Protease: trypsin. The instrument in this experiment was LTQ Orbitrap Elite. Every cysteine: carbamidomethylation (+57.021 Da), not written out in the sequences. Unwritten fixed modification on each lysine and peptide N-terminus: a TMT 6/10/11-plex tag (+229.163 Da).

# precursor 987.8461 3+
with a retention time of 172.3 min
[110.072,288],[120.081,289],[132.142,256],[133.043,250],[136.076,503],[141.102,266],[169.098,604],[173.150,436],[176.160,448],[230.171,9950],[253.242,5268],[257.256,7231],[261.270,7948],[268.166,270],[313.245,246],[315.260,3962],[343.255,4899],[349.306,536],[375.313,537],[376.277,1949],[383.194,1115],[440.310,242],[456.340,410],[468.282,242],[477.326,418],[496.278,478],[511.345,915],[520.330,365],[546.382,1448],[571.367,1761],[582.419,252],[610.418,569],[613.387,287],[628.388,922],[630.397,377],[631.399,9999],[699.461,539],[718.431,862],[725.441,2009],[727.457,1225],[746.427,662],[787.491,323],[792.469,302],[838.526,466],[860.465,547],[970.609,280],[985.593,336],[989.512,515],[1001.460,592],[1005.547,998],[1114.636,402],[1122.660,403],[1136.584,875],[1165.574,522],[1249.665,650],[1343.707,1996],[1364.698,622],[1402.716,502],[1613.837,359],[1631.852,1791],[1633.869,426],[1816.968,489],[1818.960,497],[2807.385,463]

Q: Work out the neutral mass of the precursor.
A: Neutral mass: 2960.516 Da; formula: (m/z − 1.00728) × 3.

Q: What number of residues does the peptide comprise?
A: Residues: 20.

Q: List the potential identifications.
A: ILN(+0.98)GVYDCVCEEGFKGDGIK (very high)

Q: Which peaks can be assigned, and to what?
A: whole tag (230.171) | b1+ (343.255) | a1+ (315.260) | y1+ (376.277) | b3+ (571.367) | y3+ (546.382) | b5+ (727.457) | b7+ (1005.547) | b4+ (628.388) | y5+ (718.431) | a5+ (699.461) | b8+ (1165.574) | imm(Y) (136.076) | b2+ (456.340) | imm(F) (120.081) | imm(C(cam)) (133.043)

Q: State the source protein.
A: WSC domain-containing protein (MGAL_10B078032, A0A8B6CJD5), residues 694 to 713; it is shared, with other genes numbering 1.